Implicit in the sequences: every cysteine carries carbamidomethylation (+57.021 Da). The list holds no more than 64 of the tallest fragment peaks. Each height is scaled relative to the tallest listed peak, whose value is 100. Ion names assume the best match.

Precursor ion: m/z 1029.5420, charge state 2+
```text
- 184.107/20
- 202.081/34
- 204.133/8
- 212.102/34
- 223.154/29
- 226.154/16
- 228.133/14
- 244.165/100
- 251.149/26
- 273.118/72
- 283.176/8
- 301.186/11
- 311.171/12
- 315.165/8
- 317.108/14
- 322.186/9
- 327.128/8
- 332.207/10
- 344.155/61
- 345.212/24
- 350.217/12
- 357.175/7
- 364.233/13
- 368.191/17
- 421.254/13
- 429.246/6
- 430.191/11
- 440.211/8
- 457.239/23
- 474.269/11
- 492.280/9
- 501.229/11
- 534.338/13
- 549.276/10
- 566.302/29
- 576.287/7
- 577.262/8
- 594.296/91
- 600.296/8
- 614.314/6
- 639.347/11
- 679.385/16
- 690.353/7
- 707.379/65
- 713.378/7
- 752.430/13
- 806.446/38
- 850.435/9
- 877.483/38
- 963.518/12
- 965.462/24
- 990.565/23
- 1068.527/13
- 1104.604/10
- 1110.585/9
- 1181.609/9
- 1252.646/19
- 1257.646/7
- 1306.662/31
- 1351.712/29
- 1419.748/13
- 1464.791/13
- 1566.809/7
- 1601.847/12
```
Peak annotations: 244.17 (y2), 345.21 (y3), 492.28 (y4), 639.35 (y5), 752.43 (y6), 1068.53 (y9), 1181.61 (y10), 1252.65 (y11), 1351.71 (y12), 1464.79 (y13), 1601.85 (y14), 202.08 (b2), 273.12 (b3), 344.16 (b4), 457.24 (b5), 594.30 (b6), 707.38 (b7), 806.45 (b8), 877.48 (b9), 990.57 (b10), 1104.60 (b11), 1306.66 (b13), 1419.75 (b14), 1566.81 (b15), 226.15 (y2-H2O), 474.27 (y4-H2O), 850.44 (y7-NH3), 327.13 (b4-NH3), 440.21 (b5-NH3), 576.29 (b6-H2O), 577.26 (b6-NH3), 690.35 (b7-NH3), 429.25 (a5), 566.30 (a6), 679.39 (a7), 223.15 (internal IH-CO), 228.13 (internal IN), 251.15 (internal IH), 315.17 (internal INS), 317.11 (internal NSD), 322.19 (internal AIH), 350.22 (internal HIV), 364.23 (internal IHI), 421.25 (internal HIVA), 430.19 (internal INSD)
Best candidate: SNAAIHIVAINSDLFFTPK
Certainty: highly likely
Modifications: none; Molecular formula: C95H148N24O27; Monoisotopic mass: 2057.0946 Da; Share of listed intensity explained: 81%; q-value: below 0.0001; Protein match: Peptidase family S33 (Fjoh_1493, A5FJU5); Taxon: Flavobacterium johnsoniae; Observed mass: 2057.069 Da; Order not fixed by the main ion series: S1-N2, S12-D13, P18-K19

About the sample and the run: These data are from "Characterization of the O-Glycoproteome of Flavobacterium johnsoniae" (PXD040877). Sampled organism(s): Flavobacterium johnsoniae UW101. Experimental condition: strain: UW101; material: soluble fraction; extract: SDS-PAGE gel bands, trypsin digest. The digestion used trypsin. Tandem mass spectra were obtained on Orbitrap Fusion Lumos.